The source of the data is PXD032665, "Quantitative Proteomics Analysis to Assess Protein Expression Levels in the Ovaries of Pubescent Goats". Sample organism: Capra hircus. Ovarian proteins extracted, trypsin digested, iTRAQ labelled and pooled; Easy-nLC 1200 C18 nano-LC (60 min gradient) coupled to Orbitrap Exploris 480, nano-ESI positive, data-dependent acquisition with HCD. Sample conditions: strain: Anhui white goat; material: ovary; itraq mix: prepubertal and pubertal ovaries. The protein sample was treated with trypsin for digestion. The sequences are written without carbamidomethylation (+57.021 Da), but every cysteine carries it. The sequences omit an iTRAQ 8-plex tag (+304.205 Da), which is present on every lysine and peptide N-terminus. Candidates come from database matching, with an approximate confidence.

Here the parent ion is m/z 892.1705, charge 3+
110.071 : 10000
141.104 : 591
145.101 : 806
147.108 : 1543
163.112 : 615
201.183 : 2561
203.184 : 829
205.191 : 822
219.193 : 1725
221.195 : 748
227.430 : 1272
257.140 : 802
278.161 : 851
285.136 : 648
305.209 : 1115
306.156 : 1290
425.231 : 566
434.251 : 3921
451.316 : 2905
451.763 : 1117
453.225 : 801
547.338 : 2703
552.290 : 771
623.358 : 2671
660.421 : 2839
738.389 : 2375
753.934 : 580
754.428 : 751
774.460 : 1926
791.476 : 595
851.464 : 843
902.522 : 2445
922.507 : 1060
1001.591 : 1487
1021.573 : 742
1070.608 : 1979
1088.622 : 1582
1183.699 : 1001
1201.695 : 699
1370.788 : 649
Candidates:
1) ELLNQVSIPAHFVALN[+0.9840]GDK (confident)
Mods: deamidation on N16
Formula: C107[13C]14H196N30[15N]2O35
Calculated monoisotopic mass: 2673.4951 Da
Intensity explained: 72%
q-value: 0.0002
Residues the ladder does not order: P9-H11, G17-D18
Peak identities:
immonium H 110.07
cleaved tag 305.21
internal PAH 306.16
b1 434.25
y1 451.32
internal PAHF 453.23
b2 547.34
internal PAHFV 552.29
y3 623.36
b3 660.42
y4 738.39
b11²⁺ 753.93
b4 774.46
y5 851.46
b5 902.52
y6 922.51
b6 1001.59
y7 1021.57
b7-H2O 1070.61
b7 1088.62
b8-H2O 1183.70
b8 1201.70